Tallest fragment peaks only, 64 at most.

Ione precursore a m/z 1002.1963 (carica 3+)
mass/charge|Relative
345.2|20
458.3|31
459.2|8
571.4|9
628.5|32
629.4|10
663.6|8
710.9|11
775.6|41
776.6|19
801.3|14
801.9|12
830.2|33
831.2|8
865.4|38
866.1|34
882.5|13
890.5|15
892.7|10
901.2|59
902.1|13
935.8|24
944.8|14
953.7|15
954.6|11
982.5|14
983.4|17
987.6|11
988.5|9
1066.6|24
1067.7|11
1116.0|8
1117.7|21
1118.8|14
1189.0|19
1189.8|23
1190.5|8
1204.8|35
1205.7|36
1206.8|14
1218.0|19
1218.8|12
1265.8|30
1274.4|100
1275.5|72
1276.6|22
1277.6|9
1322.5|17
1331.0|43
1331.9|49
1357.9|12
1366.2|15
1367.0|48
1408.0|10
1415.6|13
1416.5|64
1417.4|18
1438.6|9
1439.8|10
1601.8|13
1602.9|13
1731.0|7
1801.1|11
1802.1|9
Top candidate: ALYHNPPLSM(+15.99)GQYLQAEPIVLGPPNLR
Chance of being right: 60%
Other candidates: something unlisted (40%)
Matched peaks: 663.6 -> b12^2, 801.3 -> b14^2, 865.4 -> y8, 901.2 -> b16^2, 1204.8 -> y11, 1415.6 -> b26^2, 1601.8 -> b14, 1602.9 -> b14 iso1

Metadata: The study covers Homo sapiens and Mus musculus. Recorded for this sample: method: CID, ion trap MS/MS peak list (MaxQuant). Protease for the digest: trypsin. The fragment scans are low resolution (about ±0.5 m/z).